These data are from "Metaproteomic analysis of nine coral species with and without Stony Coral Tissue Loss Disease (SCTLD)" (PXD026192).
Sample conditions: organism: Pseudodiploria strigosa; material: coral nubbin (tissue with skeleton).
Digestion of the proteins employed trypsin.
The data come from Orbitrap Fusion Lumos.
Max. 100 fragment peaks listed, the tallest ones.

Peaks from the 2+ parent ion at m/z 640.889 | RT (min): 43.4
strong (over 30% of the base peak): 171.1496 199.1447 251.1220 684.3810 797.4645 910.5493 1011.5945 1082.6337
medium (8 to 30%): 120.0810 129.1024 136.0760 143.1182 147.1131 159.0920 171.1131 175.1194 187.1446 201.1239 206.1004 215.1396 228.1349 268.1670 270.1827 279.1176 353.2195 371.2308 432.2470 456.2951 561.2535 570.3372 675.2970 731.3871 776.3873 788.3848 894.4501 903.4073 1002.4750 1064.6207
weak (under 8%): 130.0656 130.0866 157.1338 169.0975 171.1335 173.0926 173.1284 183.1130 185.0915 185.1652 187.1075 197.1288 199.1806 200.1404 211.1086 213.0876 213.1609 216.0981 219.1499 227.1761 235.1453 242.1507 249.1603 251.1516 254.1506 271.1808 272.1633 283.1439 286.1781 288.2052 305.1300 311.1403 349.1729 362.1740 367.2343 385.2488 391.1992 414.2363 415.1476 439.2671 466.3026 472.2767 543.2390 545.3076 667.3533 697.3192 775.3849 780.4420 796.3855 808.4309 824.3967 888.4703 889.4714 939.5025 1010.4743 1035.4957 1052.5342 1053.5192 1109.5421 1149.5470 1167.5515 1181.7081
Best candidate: VVATILNPQGIR, probability 0.75; or none of these, probability 0.25
Ions assigned: y1 (175.1194), y2 (288.2052), y5 (570.3372), y6 (684.3810), y7 (797.4645), y8 (910.5493), y9 (1011.5945), y10 (1082.6337), y11 (1181.7081), b2 (199.1447), b3 (270.1827), b4 (371.2308), y2-NH3 (271.1808), y6-NH3 (667.3533), y7-NH3 (780.4420), y10-H2O (1064.6207), b4-H2O (353.2195), b5-H2O (466.3026), a2 (171.1496), int VA-CO (143.1182), int VA (171.1131), int AT (173.0926), int TI-CO (187.1446), int TI-H2O (197.1288), int IL-CO (199.1806), int LN-CO (200.1404), int TI (215.1396), int IL (227.1761), int LN (228.1349), int VAT-H2O (254.1506), int ATI-H2O (268.1670), int VAT (272.1633), int ATI (286.1781), int VATI (385.2488)